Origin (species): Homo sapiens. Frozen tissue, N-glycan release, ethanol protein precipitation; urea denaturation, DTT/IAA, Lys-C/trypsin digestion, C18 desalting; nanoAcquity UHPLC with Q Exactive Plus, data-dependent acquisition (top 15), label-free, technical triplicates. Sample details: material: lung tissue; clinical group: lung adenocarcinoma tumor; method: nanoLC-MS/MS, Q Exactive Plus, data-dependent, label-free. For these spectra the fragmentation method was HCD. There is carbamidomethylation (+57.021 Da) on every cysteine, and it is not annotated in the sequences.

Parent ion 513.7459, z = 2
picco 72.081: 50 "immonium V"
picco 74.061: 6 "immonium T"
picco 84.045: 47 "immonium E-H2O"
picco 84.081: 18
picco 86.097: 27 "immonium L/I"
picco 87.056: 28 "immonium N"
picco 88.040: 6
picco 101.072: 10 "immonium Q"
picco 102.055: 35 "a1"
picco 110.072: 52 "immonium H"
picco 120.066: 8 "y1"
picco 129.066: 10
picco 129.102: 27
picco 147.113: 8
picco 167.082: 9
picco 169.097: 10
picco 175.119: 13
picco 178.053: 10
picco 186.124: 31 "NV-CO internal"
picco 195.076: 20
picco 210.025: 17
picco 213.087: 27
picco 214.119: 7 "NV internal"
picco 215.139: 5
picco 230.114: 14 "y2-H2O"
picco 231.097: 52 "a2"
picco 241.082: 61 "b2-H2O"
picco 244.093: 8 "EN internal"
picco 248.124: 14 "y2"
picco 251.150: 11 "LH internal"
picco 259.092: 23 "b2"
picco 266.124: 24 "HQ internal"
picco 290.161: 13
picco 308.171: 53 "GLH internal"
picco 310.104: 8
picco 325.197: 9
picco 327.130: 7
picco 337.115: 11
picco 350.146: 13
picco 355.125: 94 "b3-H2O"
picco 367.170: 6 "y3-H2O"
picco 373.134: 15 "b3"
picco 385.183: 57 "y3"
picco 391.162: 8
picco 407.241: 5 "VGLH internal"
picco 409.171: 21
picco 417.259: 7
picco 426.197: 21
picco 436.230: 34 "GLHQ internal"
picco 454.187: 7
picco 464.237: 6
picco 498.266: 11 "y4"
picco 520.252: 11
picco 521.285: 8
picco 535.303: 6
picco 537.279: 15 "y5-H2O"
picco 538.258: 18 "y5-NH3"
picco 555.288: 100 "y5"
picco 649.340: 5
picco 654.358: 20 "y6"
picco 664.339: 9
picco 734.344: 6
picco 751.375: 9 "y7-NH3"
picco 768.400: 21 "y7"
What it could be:
#1 EENVGLHQT (secure, 99%)
PTMs: none
Mass error: -0.5 ppm
Matched intensity: 73%
Protein match: Tropomyosin alpha-4 chain (TPM4, P67936)
Species: Homo sapiens
Stretches of unproven order: none